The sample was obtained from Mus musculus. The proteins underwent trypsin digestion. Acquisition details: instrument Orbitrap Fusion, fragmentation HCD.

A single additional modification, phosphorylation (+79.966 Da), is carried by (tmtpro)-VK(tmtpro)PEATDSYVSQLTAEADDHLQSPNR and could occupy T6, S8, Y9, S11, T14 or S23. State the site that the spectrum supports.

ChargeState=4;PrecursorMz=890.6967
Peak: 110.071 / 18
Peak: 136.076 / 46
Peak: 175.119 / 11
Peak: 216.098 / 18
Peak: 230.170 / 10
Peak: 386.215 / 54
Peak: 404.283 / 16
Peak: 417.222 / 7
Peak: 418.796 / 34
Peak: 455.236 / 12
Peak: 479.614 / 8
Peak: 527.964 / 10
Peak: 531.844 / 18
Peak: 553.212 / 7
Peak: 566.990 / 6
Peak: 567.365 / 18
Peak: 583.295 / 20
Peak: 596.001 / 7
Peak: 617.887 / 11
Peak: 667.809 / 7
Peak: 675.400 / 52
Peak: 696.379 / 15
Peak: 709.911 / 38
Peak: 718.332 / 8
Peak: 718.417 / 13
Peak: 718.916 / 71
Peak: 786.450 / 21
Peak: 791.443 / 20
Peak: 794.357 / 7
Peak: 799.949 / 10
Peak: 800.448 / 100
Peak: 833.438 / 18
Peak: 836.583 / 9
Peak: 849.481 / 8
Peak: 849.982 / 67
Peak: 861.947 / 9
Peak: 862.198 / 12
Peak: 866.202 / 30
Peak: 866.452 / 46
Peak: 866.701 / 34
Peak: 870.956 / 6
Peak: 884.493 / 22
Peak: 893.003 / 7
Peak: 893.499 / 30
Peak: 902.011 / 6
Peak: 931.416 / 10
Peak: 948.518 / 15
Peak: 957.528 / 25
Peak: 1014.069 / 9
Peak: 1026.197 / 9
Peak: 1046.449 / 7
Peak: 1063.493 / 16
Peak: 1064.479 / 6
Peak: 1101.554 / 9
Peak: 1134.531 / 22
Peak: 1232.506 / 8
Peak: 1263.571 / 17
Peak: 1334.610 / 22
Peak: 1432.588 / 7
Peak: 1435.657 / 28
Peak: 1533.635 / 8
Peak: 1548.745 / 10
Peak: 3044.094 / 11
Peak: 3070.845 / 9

Modified at S23: (tmtpro)-VK(tmtpro)PEATDSYVSQLTAEADDHLQS(ph)PNR. S23, not T14, is consistent with y6 at 794.357, y8 at 1046.449 and y10 at 1232.506. Supporting ion data: b11(2+) at 893.499, b12(2+) at 957.528 and b13(2+) at 1014.069. Fit: S23, not S11. ion(s): b9(2+) at 800.448, b10(2+) at 849.982 and b11(2+) at 893.499 | fits: S23 | does not fit: Y9.

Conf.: secure, 99%
Peak assignments: b9(2+) at 800.448 | b8(2+) at 718.916 | b10(2+) at 849.982 | y3 at 386.215 | b7(2+) at 675.400 | imm. Y at 136.076 | parent-98(4+) iso1 at 866.452 | b8-18(2+) at 709.911 | parent-98(4+) iso2 at 866.701 | b2(2+) at 418.796 | b11(2+) at 893.499 | parent-98(4+) at 866.202 | y13-98 at 1435.657 | b12(2+) at 957.528 | y12-98 at 1334.610 | y10-98 at 1134.531 | b11-18(2+) at 884.493 | y5-98 at 583.295 | b9-18(2+) at 791.443 | b5(2+) at 567.365 | b4(2+) at 531.844 | internal-SQ at 216.098 | y7-98 at 833.438 | imm. H at 110.071 | y11-98 at 1263.571 | b1 at 404.283 | y9-98 at 1063.493 | y6-98 at 696.379 | b12-18(2+) at 948.518 | y4-98 at 455.236 | b6(2+) at 617.887 | y1 at 175.119 | y7 at 931.416 | y14-98 at 1548.745 | b2 at 836.583 | b13(2+) at 1014.069 | y10 at 1232.506 | y13 at 1533.635 | y13-98(2+) at 718.332 | y12-98(2+) at 667.809 | y6 at 794.357 | y8 at 1046.449 | y7-98(2+) at 417.222 | y12 at 1432.588 | y4 at 553.212